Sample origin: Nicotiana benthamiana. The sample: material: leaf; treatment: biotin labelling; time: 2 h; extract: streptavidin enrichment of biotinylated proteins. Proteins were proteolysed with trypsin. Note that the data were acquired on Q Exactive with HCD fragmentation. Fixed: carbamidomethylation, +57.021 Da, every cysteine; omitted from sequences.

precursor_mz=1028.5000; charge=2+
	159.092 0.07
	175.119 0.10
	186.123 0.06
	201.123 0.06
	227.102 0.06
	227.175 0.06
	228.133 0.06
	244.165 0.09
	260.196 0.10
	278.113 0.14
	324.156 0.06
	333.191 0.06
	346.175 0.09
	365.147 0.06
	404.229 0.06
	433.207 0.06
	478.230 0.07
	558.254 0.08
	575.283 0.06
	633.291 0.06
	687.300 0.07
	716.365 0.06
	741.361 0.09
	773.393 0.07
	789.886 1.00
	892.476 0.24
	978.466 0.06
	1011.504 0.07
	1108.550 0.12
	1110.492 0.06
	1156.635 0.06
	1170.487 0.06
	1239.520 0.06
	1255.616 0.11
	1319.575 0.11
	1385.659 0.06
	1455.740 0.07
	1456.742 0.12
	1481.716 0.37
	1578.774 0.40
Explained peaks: [(201.123, "b2"), (227.102, "PE internal"), (260.196, "y2"), (278.113, "YN internal"), (324.156, "PPE internal"), (346.175, "b3-H2O"), (365.147, "SYN internal"), (478.230, "b4"), (558.254, "b5-NH3"), (575.283, "b5"), (633.291, "PSSVFD internal"), (687.300, "PPEFSE internal"), (741.361, "y13++"), (789.886, "y14++"), (892.476, "y8"), (1108.550, "y10"), (1255.616, "y11"), (1481.716, "y13"), (1578.774, "y14")]
Interpretation: LSYNPPEFSEPSSVFDIK (prob. 0.90)
Chemical formula: C95H138N20O31; Matched intensity: 69%; Cleavages seen: 7 of 17; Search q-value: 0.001